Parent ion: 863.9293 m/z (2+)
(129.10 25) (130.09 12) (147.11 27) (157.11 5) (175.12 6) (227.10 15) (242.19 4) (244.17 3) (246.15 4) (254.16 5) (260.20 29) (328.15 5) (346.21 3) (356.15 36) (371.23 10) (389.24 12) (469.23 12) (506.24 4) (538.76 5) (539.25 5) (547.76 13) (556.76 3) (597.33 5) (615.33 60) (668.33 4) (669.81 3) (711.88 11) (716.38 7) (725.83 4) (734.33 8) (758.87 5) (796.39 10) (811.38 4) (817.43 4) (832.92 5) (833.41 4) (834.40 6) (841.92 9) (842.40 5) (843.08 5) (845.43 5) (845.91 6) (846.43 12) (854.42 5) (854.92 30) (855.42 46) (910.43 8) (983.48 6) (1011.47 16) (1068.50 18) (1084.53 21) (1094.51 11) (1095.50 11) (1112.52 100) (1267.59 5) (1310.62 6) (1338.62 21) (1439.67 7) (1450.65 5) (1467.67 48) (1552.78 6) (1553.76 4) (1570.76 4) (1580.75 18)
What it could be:
1. RPNWNQNTTPEELK, probability 0.99
Mods: none; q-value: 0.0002; Protein match: Large subunit GTPase 1 homolog (LSG1, Q9H089); Taxon: Homo sapiens; Residues the ladder does not order: N3-N5, P10-E11
Peak labels: 129.10 y1-H2O, 130.09 y1-NH3, 147.11 y1, 227.10 int PE, 242.19 y2-H2O, 254.16 b2, 260.20 y2, 328.15 int TPE, 356.15 int PEE, 371.23 y3-H2O, 389.24 y3, 469.23 int PEEL, 506.24 b8 2+, 547.76 b9-H2O 2+, 556.76 b9 2+, 597.33 y5-H2O, 615.33 y5, 668.33 b5, 669.81 b11 2+, 716.38 y6, 725.83 b12-NH3 2+, 734.33 b12 2+, 796.39 b6, 817.43 y7, 854.92 precursor-H2O 2+, 855.42 precursor-NH3 2+, 910.43 b7, 983.48 a8, 1011.47 b8, 1084.53 a9, 1094.51 b9-H2O, 1095.50 b9-NH3, 1112.52 b9, 1310.62 a11, 1338.62 b11, 1439.67 a12, 1467.67 b12, 1570.76 y13, 1580.75 b13

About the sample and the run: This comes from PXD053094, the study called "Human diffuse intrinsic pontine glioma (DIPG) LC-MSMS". The origin of the sample is Homo sapiens. The sample: material: anti-Flag immunoprecipitate from whole-cell lysate; extract: Flag affinity pull-down, SDS-PAGE gel bands. Proteins were digested with trypsin. Mass spectrometer Q Exactive HF, fragmentation HCD.